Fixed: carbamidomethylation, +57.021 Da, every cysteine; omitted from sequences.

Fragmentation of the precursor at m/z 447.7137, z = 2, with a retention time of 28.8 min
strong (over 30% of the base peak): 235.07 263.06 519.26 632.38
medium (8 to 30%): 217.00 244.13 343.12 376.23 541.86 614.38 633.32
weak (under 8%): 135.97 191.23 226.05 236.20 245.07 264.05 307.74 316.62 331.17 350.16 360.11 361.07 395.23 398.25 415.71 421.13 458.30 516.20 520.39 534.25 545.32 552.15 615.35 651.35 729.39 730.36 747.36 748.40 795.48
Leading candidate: FDSSDVPK
Match probability: 0.99
Formula: C39H59N9O15
Calculated monoisotopic mass: 893.4131 Da
Precursor mass error: -0.2 ppm
Neutral mass: 893.413 Da
Residues whose order the peaks leave open: P7-K8
Peak annotations:
632.38 y6+
263.06 b2+
235.07 a2+
633.32 y6+ 13C
244.13 y2+
343.12 y3+
614.38 y6-H2O+
747.36 y7+
729.39 y7-H2O+
545.32 y5+
651.35 b6+
458.30 y4+
534.25 b5-H2O+
350.16 b3+
552.15 b5+

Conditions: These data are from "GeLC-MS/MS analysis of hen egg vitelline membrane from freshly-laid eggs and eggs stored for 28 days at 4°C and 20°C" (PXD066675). The sample was obtained from Gallus gallus. Recorded for this sample: strain: Lohmann Tradition laying hens; material: egg vitelline membrane; time: 28 days storage; treatment: storage at 20 °C. Peptides were generated by digestion with trypsin. Recorded on LTQ Orbitrap Velos. The fragment scans are low resolution (about ±0.5 m/z).